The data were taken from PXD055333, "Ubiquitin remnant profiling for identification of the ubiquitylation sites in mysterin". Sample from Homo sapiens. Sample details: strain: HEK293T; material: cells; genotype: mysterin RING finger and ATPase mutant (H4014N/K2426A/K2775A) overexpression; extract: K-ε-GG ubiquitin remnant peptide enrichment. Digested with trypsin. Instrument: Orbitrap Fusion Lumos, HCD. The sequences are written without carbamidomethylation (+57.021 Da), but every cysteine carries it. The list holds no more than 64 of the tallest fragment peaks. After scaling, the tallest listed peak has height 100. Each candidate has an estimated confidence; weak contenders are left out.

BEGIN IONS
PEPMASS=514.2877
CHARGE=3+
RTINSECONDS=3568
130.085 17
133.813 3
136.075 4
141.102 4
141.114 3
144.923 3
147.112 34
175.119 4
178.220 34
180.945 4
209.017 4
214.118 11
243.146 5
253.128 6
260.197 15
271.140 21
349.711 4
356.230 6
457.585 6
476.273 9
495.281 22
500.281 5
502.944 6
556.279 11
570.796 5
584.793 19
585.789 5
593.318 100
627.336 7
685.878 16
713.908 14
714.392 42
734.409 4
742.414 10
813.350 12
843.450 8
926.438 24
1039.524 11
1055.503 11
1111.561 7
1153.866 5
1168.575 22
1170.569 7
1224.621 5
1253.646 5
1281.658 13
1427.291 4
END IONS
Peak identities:
  147.112 y1
  260.197 y2
  843.450 y7
  500.281 y8++
  593.318 y9++
  714.392 y10++
  356.230 b2
  349.711 b4++
  1039.524 b7
  1168.575 b8
  584.793 b8++
  1281.658 b9
  130.085 y1-NH3
Peptide: LK(+114.04)WRPDEEILK
Confidence in the match: 99%
Other possibilities: nothing close
Modifications: a diglycine remnant of ubiquitin on K2
Formula: C70H113N19O20
Error: +0.2 ppm
Share of listed intensity explained: 50%
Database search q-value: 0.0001
Protein: RNA-binding protein RO60 (RO60, P10155)
Residues: 341-351
Measured neutral mass: 1539.841 Da
Order taken from the database: P5-E7